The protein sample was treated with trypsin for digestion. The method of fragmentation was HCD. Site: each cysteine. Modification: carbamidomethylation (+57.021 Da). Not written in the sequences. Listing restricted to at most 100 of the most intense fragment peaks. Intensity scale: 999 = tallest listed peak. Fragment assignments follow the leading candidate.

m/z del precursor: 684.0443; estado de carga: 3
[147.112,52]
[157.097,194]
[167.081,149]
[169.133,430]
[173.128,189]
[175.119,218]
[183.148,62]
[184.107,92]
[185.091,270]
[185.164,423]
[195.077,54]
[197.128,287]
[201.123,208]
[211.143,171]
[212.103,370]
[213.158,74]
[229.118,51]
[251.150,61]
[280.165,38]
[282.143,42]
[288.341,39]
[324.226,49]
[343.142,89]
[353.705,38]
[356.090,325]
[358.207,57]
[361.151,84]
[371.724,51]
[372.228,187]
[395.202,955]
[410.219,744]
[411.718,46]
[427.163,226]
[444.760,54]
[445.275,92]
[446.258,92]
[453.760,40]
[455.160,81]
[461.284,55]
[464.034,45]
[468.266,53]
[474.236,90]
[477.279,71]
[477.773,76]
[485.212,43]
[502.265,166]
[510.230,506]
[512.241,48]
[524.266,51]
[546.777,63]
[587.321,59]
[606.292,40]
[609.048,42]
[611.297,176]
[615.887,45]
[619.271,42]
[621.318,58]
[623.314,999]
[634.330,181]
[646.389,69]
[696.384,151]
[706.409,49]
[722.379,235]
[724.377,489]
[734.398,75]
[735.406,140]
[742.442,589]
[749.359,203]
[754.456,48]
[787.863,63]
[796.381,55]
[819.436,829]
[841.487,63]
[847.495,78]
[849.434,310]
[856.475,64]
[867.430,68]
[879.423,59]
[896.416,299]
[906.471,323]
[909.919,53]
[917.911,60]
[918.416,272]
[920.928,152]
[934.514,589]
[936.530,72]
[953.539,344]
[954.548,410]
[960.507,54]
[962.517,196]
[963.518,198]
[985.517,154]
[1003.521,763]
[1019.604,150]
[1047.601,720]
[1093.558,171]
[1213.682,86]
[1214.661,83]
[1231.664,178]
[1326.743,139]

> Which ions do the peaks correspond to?
175.119 y1 | 395.202 y3 | 510.230 y4 | 623.314 y5 | 722.379 y6 | 819.436 y7 | 410.219 y7^2 | 906.471 y8 | 1003.521 y9 | 502.265 y9^2 | 1326.743 y12 | 201.123 b2 | 361.151 b3 | 474.236 b4 | 587.321 b5 | 724.377 b6 | 934.514 b8 | 1047.601 b9 | 1231.664 b11 | 606.292 y5-NH3 | 985.517 y9-H2O | 960.507 y17-NH3^2 | 343.142 b3-H2O | 1213.682 b11-H2O | 173.128 a2 | 696.384 a6 | 1019.604 a9 | 157.097 PS-CO internal | 167.081 PS-H2O internal | 169.133 PV-CO internal | 183.148 PI-CO internal | 185.091 PS internal | 185.164 VI-CO internal | 197.128 PV internal | 211.143 PI internal | 213.158 VI internal | 229.118 IN[+0.9840] internal | 251.150 LH internal | 282.143 PSP internal | 324.226 PII internal | 461.284 LLHP internal | 524.266 CLLH internal

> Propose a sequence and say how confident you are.
1. LSCLLHPIIPSPVIN[+0.9840]GYR	secure
Looks chimeric with: KLESYLDLMPNPSLAQVK, charge 3, m/z 682.70; its peaks: 147.112 y1 | 445.275 y4 | 621.318 b5 | 742.442 y7 | 849.434 b7 | 953.539 y9 | 962.517 b8 | 1093.558 b9